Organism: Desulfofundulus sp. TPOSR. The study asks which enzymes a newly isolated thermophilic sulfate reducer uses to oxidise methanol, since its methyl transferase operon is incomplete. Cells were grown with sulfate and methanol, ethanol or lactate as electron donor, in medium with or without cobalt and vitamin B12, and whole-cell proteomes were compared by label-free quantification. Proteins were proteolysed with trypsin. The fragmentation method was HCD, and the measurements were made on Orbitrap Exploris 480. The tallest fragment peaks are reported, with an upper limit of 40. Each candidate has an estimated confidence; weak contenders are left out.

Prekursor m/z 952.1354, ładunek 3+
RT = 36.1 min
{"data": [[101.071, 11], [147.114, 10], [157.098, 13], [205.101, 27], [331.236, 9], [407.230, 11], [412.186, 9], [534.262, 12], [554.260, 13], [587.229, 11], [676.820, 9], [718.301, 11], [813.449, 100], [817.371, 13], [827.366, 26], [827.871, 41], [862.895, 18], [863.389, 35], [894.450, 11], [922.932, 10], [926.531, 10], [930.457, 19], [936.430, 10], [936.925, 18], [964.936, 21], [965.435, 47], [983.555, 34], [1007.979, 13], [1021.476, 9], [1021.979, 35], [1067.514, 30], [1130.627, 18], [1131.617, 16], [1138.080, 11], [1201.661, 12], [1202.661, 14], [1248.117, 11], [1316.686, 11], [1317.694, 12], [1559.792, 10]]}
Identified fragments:
y1 147.11
y3 331.24
y8 813.45
y8^2 407.23
y9 926.53
y10 983.56
y11 1130.63
y12 1201.66
y13 1316.69
y15 1559.79
y17^2 894.45
b6 718.30
b7 817.37
b8 930.46
b9 1067.51
b9^2 534.26
b12^2 676.82
b14^2 827.37
b15^2 862.90
b16^2 936.43
b17^2 964.94
b18^2 1021.48
a2 205.10
PAEN internal 412.19
PAENAA internal 554.26
PMGWD internal 587.23
Q immonium 101.07
b14^2 iso1 827.87
b15^2 iso1 863.39
b16^2 iso1 936.93
b17^2 iso1 965.44
y12 iso1 1202.66
y13 iso1 1317.69
First choice: TMQGYHVLHPMGWDAFGLPAENAAIK (prob. 99%)
Modified residues: none; Formula: C130H192N34O35S2; Calculated mass: 2853.3731 Da; Residues whose order the peaks leave open: T1-H6, P10-M11, P19-A23, A24-I25